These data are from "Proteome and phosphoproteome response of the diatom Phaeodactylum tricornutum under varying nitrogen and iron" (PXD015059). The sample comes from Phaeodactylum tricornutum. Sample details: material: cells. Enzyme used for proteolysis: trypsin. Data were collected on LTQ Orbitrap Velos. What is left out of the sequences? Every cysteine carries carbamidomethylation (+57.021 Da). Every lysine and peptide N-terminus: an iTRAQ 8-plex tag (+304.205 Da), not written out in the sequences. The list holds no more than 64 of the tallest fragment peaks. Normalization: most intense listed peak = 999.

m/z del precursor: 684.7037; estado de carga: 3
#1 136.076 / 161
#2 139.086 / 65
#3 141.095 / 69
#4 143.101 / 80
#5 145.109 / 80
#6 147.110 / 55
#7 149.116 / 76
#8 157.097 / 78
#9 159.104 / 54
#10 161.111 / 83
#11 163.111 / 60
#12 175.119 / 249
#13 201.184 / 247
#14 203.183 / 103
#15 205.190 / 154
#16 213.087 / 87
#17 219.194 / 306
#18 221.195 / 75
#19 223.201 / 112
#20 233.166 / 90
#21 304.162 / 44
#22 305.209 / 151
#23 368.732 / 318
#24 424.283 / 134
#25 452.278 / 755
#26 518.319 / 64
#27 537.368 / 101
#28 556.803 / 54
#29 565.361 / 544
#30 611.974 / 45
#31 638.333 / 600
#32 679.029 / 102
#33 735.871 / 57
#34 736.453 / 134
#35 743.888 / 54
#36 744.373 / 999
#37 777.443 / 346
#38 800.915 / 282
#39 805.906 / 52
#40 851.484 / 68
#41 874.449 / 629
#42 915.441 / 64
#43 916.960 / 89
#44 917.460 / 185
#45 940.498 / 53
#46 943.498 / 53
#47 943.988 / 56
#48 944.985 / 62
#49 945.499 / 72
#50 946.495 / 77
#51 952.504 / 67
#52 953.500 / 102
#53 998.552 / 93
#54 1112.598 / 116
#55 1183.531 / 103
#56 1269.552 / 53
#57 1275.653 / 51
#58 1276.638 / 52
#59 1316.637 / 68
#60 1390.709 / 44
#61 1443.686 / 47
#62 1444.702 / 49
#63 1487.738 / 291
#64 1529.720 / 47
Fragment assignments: 175.119 = y1 +R | 304.162 = y2 +E | 736.453 = y3 +K | 368.732 = y3^2 | 851.484 = y4 +D | 998.552 = y5 +F | 1112.598 = y6 +N | 556.803 = y6^2 | 1275.653 = y7 +Y | 638.333 = y7^2 | 1390.709 = y8 +D | 1487.738 = y9 +P | 744.373 = y9^2 | 800.915 = y10^2 +L | 452.278 = b1 +F | 565.361 = b2 +L | 777.443 = b4 +PD | 940.498 = b5 +Y | 1316.637 = b8 +NFD | 735.871 = y9-17^2 | 424.283 = a1 | 537.368 = a2 | 679.029 = precursor-17^3 | 213.087 = internal-PD | 136.076 = Y immonium | 305.209 = tag ion
Possible peptides: {"FLPDYNFDKER": 0.99}
PTMs: only the fixed ones
Elemental formula: C81[13C]14H142N22[15N]2O26
Calculated mass: 2051.0937 Da
Precursor error: -2.2 ppm
Intensity explained: 61%
Bonds covered: 10 of 10
Source protein: pyruvate carboxylase (PYC2, B7GA98)
Taxon: Phaeodactylum tricornutum
Observed mass: 2051.089 Da
Stretches of unproven order: none